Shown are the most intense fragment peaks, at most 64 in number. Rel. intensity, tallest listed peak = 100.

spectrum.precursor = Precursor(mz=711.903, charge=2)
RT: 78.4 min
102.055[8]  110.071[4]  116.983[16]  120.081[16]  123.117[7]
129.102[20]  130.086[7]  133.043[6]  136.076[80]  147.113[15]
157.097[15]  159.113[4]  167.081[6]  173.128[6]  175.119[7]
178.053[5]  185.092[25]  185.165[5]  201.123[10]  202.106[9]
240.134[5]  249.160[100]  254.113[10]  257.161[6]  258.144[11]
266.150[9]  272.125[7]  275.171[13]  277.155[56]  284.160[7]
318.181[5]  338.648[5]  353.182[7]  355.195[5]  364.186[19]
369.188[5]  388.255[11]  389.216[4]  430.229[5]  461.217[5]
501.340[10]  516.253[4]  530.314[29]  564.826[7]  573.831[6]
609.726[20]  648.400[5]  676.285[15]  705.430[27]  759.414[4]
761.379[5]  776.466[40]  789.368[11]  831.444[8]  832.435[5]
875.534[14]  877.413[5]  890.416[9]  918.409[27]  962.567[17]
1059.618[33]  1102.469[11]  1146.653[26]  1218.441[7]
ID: YLSPSVAGFLLQK
Reliability: 99%
Mods: none; Molecular formula: C68H107N15O18; Share of listed intensity explained: 74%; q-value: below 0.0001; Protein: Phosphoglycerate kinase (PGK, D8LEV5); Neutral mass: 1421.791 Da
Peak assignments: 147.113 y1, 275.171 y2, 388.255 y3, 501.340 y4, 705.430 y6, 776.466 y7, 875.534 y8, 962.567 y9, 1059.618 y10, 530.314 y10++, 1146.653 y11, 573.831 y11++, 277.155 b2, 364.186 b3, 129.102 y1-H2O, 130.086 y1-NH3, 257.161 y2-H2O, 258.144 y2-NH3, 564.826 y11-H2O++, 249.160 a2, 157.097 internal SP-CO, 167.081 internal SP-H2O, 173.128 internal LS-CO, 185.092 internal SP, 201.123 internal LS, 254.113 internal SPS-H2O, 266.150 internal PSV-H2O, 272.125 internal SPS, 284.160 internal PSV, 318.181 internal GFL, 355.195 internal PSVA, 389.216 internal AGFL, 120.081 imm. F, 136.076 imm. Y

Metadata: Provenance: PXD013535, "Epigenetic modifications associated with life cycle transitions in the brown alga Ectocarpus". The sample was obtained from Ectocarpus siliculosus. Conditions of this sample: strain: Ec32; material: histones from isolated nuclei; extract: acid-extracted histones, SDS-PAGE gel band, protease digest. The protease here was trypsin. Data were collected with HCD fragmentation on Q Exactive HF-X.